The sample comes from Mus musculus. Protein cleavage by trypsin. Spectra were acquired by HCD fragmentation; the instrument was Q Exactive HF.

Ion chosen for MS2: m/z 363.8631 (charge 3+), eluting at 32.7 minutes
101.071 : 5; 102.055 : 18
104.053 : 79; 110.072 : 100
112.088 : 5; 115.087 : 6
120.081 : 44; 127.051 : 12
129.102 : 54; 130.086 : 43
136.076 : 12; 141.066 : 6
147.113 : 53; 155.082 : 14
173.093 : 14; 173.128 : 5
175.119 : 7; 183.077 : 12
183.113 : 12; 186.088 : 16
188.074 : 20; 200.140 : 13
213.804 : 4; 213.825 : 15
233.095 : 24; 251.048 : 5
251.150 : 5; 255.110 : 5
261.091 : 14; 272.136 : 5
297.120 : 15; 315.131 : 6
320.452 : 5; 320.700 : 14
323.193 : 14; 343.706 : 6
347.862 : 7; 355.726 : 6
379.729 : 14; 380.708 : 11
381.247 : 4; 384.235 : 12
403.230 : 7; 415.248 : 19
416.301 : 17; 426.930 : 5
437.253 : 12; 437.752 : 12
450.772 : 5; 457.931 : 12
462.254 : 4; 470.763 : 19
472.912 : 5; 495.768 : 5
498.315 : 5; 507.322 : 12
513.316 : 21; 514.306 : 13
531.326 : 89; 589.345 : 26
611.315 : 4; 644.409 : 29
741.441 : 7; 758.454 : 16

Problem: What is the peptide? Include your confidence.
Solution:
1. MEANIDRIK: 99%

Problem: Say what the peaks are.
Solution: y1+ 147.11, y3+ 416.30, y4+ 531.33, y5+ 644.41, y6+ 758.45, y6++ 379.73, y7++ 415.25, b2+ 261.09, y1-H2O+ 129.10, y1-NH3+ 130.09, y3-NH3++ 200.14, y4-H2O+ 513.32, y8-H2O++ 470.76, a2+ 233.10, internal AN 186.09, internal DR 272.14, internal EAN-H2O 297.12, internal EAN 315.13, E immonium 102.06, M immonium 104.05, R-NH3 immonium 112.09

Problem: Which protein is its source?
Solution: Guanine nucleotide-binding protein G(I)/G(S)/G(O) subunit gamma-2 (Gng2, P63213), residues 21 to 29.

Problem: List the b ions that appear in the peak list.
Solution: b2.